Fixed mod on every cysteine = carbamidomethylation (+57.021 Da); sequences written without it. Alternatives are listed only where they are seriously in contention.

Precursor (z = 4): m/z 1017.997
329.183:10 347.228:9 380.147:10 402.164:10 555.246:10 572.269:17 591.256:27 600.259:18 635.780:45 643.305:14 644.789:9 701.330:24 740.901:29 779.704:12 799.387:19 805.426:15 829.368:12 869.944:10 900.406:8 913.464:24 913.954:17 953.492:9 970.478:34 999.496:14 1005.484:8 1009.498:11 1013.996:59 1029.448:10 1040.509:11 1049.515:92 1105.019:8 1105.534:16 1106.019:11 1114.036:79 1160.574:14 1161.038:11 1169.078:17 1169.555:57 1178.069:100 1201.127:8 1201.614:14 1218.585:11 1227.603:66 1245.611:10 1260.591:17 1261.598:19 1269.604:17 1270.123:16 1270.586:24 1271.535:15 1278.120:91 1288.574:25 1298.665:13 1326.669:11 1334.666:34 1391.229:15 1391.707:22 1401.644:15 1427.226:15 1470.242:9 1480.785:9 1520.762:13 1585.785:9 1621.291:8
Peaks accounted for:
* 329.183 = b4
* 347.228 = y3
* 402.164 = int(ASNE)
* 555.246 = b6-NH3
* 572.269 = b6
* 643.305 = b7
* 740.901 = y12^2
* 805.426 = y13^2
* 829.368 = b9
* 869.944 = y14^2
* 900.406 = b10
* 913.464 = y15^2
* 970.478 = y16^2
* 1005.484 = y17-NH3^2
* 1013.996 = y17^2
* 1029.448 = b11
* 1040.509 = y18-H2O^2
* 1049.515 = y18^2
* 1105.019 = y19-H2O^2
* 1105.534 = y19-NH3^2
* 1114.036 = y19^2
* 1169.555 = y20-NH3^2
* 1178.069 = y20^2
* 1218.585 = y21-H2O^2
* 1227.603 = y21^2
* 1269.604 = y22-NH3^2
* 1270.586 = b36^3
* 1271.535 = b14-NH3
* 1278.120 = y22^2
* 1288.574 = b14
* 1334.666 = y23^2
* 1401.644 = b15
* 1470.242 = y26^2
* 1480.785 = y12
* 1520.762 = y27^2
Hits:
* AVASNEAGEAETSALLTVQEASNSEEPEERPQFLHSIK (very high, 99%)
Chemical formula: C172H274N48O66 | Monoisotopic mass: 4067.9560 Da | Bonds covered: 22 of 37 | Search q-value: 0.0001 | Taxon: Psylliodes chrysocephalus | Measured neutral mass: 4067.959 Da | Stretches of unproven order: A1-S4, N5-E6, G8-E9, S13-A14, P27-H35, I37-K38

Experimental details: Sample: Psylliodes chrysocephalus. Conditions of this sample: material: whole body, adult females (pool of 4). The digesting enzyme was trypsin. Acquisition: HCD on Q Exactive.